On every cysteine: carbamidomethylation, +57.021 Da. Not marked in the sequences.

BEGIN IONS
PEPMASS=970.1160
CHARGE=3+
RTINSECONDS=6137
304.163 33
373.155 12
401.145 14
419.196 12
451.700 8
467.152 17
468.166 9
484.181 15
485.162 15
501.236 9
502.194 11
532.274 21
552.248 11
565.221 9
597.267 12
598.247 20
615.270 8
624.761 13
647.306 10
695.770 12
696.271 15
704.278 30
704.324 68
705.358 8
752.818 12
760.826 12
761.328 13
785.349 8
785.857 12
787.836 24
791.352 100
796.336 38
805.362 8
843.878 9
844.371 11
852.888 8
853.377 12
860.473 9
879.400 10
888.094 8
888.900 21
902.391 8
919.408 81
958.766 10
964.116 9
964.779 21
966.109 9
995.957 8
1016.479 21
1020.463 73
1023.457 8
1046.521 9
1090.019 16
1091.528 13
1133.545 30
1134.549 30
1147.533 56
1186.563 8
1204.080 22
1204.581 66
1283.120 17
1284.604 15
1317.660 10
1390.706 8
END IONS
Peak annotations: y2 +ER (304.163) | y3 +D (419.196) | y4 +L (532.274) | y5 +D (647.306) | y6 +G (704.324) | y7 +S (791.352) | y8 +Q (919.408) | y9 +T (1020.463) | y10 +L (1133.545) | y11 +A (1204.581) | y12 +I (1317.660) | y18^2 (1016.479) | y19^2 +F (1090.019) | y20^2 +D (1147.533) | y21^2 +I (1204.080) | y23^2 +GT (1283.120) | b4 (401.145) | b5 +T (502.194) | b6 +I (615.270) | y8-NH3 (902.391) | y8-NH3^2 (451.700) | y11-H2O (1186.563) | b5-H2O (484.181) | b5-NH3 (485.162) | b6-H2O (597.267) | b6-NH3 (598.247) | precursor-H2O^3 (964.116) | y10+i (1134.549)
Peptide call: DNNGTIDFTEFMLAIALTQSGDLDER, carrying a sodium ion in place of a proton (+21.982 Da) at an undetermined site (confidence 0.90)
Neutral mass: 2907.326 Da

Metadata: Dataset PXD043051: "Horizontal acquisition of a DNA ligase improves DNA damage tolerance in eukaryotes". In terms of species, the sample is from Adineta vaga. Sample details: material: whole animal soluble protein extract. Enzyme: trypsin. For these measurements the instrument was timsTOF Pro.